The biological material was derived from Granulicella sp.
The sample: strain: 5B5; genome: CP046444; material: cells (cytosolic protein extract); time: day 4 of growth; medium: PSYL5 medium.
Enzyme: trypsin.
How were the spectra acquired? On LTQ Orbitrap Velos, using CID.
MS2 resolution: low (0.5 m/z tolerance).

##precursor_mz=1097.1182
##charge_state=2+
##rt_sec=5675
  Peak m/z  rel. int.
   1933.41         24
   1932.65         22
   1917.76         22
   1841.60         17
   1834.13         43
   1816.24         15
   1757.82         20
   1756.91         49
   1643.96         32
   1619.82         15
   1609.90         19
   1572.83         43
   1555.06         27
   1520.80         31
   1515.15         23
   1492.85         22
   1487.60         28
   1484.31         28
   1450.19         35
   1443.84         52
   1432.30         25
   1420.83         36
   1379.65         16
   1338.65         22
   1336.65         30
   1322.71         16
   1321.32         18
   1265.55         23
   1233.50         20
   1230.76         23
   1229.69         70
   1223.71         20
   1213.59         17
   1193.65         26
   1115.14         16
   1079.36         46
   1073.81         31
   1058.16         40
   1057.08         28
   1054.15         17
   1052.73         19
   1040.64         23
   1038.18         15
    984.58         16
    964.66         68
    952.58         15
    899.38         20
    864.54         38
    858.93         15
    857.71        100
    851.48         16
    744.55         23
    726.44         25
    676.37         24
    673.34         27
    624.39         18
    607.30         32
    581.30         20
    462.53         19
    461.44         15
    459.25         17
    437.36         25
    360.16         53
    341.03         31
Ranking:
1) PLIIIAEDVDGEALATLVVNK	fairly confident
Modified residues: none
Monoisotopic mass: 2192.2304 Da
Intensity explained: 45%
Bond coverage: 11 of 20
Neutral mass: 2192.222 Da
Labelled peaks:
ion	m/z
y3	360.16
y4	459.25
y6	673.34
y7	744.55
y8	857.71
y12	1229.69
y14	1443.84
y15	1572.83
y16	1643.96
y17	1756.91
b4	437.36
b9	964.66
b12	1265.55
b13	1336.65
b15	1520.80
b18	1834.13
y7-18	726.44
y10-17	1040.64
a15	1492.85
y12 13C	1230.76
y17 13C	1757.82